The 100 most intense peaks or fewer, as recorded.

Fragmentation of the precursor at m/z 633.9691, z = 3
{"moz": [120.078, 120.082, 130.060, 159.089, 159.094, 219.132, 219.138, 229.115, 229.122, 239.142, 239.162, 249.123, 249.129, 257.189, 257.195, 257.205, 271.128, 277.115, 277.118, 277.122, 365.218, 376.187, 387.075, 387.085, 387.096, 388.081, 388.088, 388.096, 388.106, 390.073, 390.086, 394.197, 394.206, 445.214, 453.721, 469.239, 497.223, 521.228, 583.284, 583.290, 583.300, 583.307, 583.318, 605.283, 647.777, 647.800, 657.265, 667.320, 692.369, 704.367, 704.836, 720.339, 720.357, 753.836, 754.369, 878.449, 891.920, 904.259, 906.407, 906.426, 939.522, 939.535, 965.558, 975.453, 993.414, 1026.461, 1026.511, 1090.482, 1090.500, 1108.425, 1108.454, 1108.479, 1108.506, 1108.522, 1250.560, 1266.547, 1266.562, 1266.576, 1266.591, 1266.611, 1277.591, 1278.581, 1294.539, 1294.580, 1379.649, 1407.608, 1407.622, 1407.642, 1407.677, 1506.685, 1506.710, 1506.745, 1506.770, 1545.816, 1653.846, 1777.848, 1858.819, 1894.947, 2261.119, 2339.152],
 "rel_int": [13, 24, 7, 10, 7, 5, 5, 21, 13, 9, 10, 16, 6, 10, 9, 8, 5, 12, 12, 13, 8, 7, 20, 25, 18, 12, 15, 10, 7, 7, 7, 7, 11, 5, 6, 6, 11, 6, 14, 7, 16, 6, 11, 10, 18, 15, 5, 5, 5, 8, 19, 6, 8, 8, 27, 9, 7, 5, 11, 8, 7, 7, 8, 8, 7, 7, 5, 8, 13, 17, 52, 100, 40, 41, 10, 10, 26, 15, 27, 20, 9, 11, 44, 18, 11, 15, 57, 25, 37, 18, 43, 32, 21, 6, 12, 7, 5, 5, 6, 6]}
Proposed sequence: RPSGANHGESDWLVFEV, 0.90
Chemical formula: C84H122N24O27 | Monoisotopic mass: 1898.8911 Da | Mass error: -3.0 ppm | Explained intensity: 29% | Cleavages seen: 10 of 16
Marked peaks: imm. F (120.08) | imm. W (159.09) | y2-H2O (229.12) | y3-H2O (376.19) | y3 (394.20) | b9-NH3(2+) (445.21) | b9(2+) (453.72) | b5 (469.24) | b10(2+) (497.22) | b6 (583.29) | b12(2+) (647.78) | a7 (692.37) | b7 (720.36) | b14(2+) (753.84) | b16(2+) (891.92) | b9 (906.43) | b10-H2O (975.45) | b10 (993.41) | b11-H2O (1090.48) | b11 (1108.48) | a12 (1266.56) | b12 (1294.54) | a13 (1379.65) | b13 (1407.64) | b14 (1506.71)

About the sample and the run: Origin (species): Homo sapiens. Peptides analyzed as is, no protease digest. MS/MS acquired on TripleTOF 5600.